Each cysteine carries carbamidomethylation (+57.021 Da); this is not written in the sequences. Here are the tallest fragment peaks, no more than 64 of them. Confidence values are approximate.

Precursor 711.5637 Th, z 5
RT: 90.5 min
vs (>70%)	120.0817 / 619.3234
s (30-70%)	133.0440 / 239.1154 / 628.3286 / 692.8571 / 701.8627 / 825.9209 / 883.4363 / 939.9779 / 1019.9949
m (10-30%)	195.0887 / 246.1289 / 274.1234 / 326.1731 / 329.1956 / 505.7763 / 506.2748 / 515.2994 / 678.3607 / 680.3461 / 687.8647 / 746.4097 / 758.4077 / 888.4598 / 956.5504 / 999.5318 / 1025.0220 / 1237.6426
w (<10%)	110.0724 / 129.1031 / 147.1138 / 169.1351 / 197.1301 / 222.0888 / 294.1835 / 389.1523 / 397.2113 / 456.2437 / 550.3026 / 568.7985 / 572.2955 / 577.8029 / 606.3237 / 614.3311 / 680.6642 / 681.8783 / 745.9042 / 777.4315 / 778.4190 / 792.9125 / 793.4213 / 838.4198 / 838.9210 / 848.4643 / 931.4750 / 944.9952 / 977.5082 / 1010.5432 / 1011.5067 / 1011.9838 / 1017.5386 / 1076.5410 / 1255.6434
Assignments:
m/z 147.1138: y(1)
m/z 294.1835: y(2)
m/z 550.3026: y(4)
m/z 778.4190: y(6)
m/z 681.8783: y(11)²⁺
m/z 745.9042: y(12)²⁺
m/z 825.9209: y(13)²⁺
m/z 883.4363: y(14)²⁺
m/z 939.9779: y(15)²⁺
m/z 1019.9949: y(16)²⁺
m/z 1076.5410: y(17)²⁺
m/z 239.1154: b(2)
m/z 572.2955: b(5)
m/z 456.2437: b(8)²⁺
m/z 1010.5432: b(9)
m/z 505.7763: b(9)²⁺
m/z 577.8029: b(11)²⁺
m/z 1255.6434: b(12)
m/z 628.3286: b(12)²⁺
m/z 701.8627: b(13)²⁺
m/z 758.4077: b(14)²⁺
m/z 838.4198: b(15)²⁺
m/z 129.1031: y(1)-H2O
m/z 931.4750: y(15)-NH3²⁺
m/z 326.1731: b(6)-H2O²⁺
m/z 568.7985: b(11)-H2O²⁺
m/z 1237.6426: b(12)-H2O
m/z 619.3234: b(12)-H2O²⁺
m/z 692.8571: b(13)-H2O²⁺
m/z 169.1351: PV-CO internal
m/z 197.1301: PV internal
m/z 246.1289: LC-CO internal
m/z 274.1234: LC internal
m/z 389.1523: CLD internal
m/z 110.0724: immonium H
m/z 120.0817: immonium F
m/z 133.0440: immonium C(cam)
m/z 506.2748: b(9)²⁺ iso1
m/z 746.4097: y(12)²⁺ iso1
m/z 838.9210: b(15)²⁺ iso1
Proposed peptides:
1) THPVHPELVSGTFLCLDCQTVIRDVEQQFK	near certain
Modified residues: only the fixed ones | Precursor error: +9.2 ppm | Cleavages seen: 17 of 29 | Protein match: DNA replication licensing factor MCM6 (MCM6, Q14566) | Taxon: Homo sapiens | Neutral mass: 3552.782 Da | Residues the ladder does not order: T1-H2, P3-H5, P6-L8, S10-G11, T20-D24, V25-E26

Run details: Sample source (organism): Homo sapiens. Recorded for this sample: extract: whole proteome; method: triplex SILAC (light/medium/heavy), basic reversed-phase fractionation, Q Exactive; silac mix: light DMSO, medium lenalidomide 1 uM, heavy lenalidomide 10 uM; fraction: 20. The protein sample was treated with trypsin for digestion. Fragmentation used: HCD.